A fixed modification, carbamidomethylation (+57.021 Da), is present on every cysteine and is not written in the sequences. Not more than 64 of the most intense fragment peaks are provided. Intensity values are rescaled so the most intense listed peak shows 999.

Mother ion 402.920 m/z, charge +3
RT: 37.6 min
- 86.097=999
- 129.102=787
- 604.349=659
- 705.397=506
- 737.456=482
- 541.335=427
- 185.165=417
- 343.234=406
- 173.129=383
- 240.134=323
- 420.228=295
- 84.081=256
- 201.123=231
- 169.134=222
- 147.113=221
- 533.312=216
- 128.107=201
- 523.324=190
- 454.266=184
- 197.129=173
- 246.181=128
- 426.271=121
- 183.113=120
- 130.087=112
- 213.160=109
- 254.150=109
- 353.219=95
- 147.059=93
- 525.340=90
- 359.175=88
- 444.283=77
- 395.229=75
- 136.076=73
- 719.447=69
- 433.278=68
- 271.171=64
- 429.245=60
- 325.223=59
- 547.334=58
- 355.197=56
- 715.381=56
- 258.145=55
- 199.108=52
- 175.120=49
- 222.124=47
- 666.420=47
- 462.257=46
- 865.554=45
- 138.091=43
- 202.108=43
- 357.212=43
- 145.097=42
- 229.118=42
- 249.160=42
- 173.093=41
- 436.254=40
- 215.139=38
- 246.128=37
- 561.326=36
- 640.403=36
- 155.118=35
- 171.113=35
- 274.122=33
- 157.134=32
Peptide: IVEKPVPTPVK - 0.99
Mods: none | Theoretical neutral mass: 1205.7384 Da | Matched intensity: 54% | From protein: Major outer membrane protein OmpA (PBR_1963, D8DWD3) | Measured neutral mass: 1205.738 Da | Order not fixed by the main ion series: none
Fragment assignments:
imm. K-NH3	84.08
imm. L/I	86.10
y1-H2O+	129.10
y1-NH3+	130.09
y1+	147.11
a2+	185.17
b2+	213.16
y2+	246.18
y5++	271.17
y3-H2O+	325.22
y3+	343.23
internal-EKP	355.20
internal-VEK	357.21
internal-PVPT	395.23
y4-H2O+	426.27
y8++	433.28
y4+	444.28
internal-VEKP	454.27
y5-H2O+	523.32
y5+	541.34
y10++	547.33
y6+	640.40
b6+	666.42
y7-H2O+	719.45
y7+	737.46
y8+	865.55

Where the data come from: Biological source: Segatella baroniae B14. Digest: trypsin. Recorded with HCD fragmentation (instrument: Q Exactive HF).